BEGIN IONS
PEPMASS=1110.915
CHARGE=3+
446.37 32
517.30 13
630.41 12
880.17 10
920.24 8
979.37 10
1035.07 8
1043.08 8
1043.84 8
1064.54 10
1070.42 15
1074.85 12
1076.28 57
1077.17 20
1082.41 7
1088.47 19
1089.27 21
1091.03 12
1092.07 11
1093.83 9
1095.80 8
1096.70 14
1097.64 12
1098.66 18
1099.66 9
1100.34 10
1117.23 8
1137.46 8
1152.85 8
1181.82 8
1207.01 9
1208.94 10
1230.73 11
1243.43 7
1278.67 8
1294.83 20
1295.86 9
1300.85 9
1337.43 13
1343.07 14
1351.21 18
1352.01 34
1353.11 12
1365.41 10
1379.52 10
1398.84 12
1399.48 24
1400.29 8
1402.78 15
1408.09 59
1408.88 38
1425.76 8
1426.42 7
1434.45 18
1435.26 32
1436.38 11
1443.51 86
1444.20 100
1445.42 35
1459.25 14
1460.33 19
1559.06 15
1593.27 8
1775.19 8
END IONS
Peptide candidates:
1) TLAKDTFAATASQLHSNVVNYVQQILAPKDS (prob. 0.90)
Modifications: none; Theoretical neutral mass: 3329.7256 Da; Bonds covered: 10 of 30; Protein's organism: Mus musculus
What each peak is:
mz,ion
446.37,y4
517.30,y5
1098.66,y10
1775.19,y16
1207.01,y22²⁺
1459.25,y27²⁺
1559.06,y29²⁺
1117.23,b21²⁺
1230.73,b23²⁺
1294.83,b24²⁺
1408.09,b26²⁺
1443.51,b27²⁺
1076.28,b30³⁺
1402.78,b14-NH3
920.24,b18-H2O²⁺
1398.84,b26-H2O²⁺
1434.45,b27-H2O²⁺
1278.67,a13
630.41,y6 or b6
1351.21,y25²⁺ or b25²⁺
1099.66,y10 iso1

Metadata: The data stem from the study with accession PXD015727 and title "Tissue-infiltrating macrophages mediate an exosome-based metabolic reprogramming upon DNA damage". Derived from Mus musculus. Sample conditions: run type: fraction series; material: bone marrow-derived macrophage conditioned medium; medium: serum-free medium; time: 24 hours culture; extract: SDS-PAGE gel slices, in-gel trypsin digest. Digestion enzyme: trypsin. For these measurements the instrument was LTQ Orbitrap. Fragment m/z values are accurate only to about 0.5.